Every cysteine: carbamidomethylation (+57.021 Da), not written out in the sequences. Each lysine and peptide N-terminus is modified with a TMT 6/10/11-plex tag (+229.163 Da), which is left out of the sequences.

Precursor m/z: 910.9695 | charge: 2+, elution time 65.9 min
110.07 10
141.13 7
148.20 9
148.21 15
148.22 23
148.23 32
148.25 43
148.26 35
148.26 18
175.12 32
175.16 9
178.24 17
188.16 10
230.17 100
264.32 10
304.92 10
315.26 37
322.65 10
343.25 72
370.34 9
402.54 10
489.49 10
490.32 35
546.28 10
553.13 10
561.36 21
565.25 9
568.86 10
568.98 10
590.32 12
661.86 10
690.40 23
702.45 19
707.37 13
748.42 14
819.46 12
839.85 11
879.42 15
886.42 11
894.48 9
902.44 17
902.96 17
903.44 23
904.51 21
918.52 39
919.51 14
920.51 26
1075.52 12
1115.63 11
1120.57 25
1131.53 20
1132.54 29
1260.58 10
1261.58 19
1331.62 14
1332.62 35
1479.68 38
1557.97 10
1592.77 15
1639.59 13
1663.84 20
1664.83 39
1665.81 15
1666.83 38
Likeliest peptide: LFAEGATPVCHAYR (near certain, 99%)
Modifications: only the fixed ones | Calculated monoisotopic mass: 1819.9242 Da | Precursor error: +0.1 ppm | Explained intensity: 32% | Cleavages seen: 8 of 13 | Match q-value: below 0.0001 | From protein: Nicotinate-nucleotide pyrophosphorylase [carboxylating] (QPRT, A0ABI8AAB2) | Organism: Felis catus | Observed mass: 1819.924 Da | Order taken from the database: G5-T7, P8-V9, H11-Y13
Explained peaks: immonium H (110.07); y(1) (175.12); cleaved tag (230.17); a(1) (315.26); b(1) (343.25); b(2) (490.32); y(4) (546.28); b(3) (561.36); int. PVCHA (565.25); b(4) (690.40); b(7) (919.51); b(9) (1115.63); y(10) (1131.53); y(11) (1260.58); y(12) (1331.62)

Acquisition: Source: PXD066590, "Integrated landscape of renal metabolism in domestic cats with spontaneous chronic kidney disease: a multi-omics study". The sample was prepared from Felis catus. The peptides result from digestion with trypsin. Instrument: Orbitrap Fusion Lumos.